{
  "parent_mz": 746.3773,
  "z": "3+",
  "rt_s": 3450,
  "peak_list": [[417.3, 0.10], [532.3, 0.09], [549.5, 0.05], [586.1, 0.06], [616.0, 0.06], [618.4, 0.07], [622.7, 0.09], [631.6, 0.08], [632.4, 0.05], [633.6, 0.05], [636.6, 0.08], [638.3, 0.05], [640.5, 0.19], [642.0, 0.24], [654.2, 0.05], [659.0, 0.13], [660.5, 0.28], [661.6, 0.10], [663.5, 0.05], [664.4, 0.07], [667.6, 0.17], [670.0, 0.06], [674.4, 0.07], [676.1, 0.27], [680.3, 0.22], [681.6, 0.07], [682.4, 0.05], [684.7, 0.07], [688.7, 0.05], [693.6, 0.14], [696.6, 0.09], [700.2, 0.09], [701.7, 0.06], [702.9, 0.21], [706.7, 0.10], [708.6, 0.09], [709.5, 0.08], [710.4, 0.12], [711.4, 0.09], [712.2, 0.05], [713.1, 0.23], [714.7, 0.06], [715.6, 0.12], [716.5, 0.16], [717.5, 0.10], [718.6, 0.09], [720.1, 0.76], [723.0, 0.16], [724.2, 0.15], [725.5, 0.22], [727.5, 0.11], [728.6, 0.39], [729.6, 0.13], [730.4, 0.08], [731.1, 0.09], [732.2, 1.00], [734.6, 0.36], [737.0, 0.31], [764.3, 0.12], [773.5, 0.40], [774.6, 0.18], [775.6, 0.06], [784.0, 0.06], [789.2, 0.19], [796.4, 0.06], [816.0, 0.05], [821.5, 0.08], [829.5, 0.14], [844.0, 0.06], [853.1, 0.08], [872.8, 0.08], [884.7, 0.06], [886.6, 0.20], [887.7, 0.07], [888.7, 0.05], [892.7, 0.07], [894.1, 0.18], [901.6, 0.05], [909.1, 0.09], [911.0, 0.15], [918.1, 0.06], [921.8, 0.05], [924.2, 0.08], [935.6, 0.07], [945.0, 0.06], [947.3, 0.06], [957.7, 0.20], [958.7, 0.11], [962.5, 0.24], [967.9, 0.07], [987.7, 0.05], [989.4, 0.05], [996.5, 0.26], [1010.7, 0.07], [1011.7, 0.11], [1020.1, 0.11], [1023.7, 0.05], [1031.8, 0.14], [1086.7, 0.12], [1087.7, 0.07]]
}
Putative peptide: TPDHEIQGSK(cm)EALIQDLER
How sure: likely, 75%
Next best: none
Peaks accounted for: 417.3 y3; 532.3 y4; 660.5 y5; 661.6 y5 iso1; 693.6 b6; 773.5 y6; 774.6 y6 iso1; 821.5 b7; 829.5 y14 2+; 886.6 y7; 887.7 y7 iso1; 894.1 y15 2+; 911.0 b16 2+; 957.7 y8; 958.7 y8 iso1; 1020.1 y17 2+; 1086.7 y9; 1087.7 y9 iso1

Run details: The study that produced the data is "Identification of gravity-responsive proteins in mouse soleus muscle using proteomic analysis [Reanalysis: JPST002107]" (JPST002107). The specimen is from Mus musculus. Peptides were generated by digestion with trypsin. Which instrument and fragmentation? LTQ Orbitrap Elite and CID. Expect fragment mass errors of up to 0.5 m/z.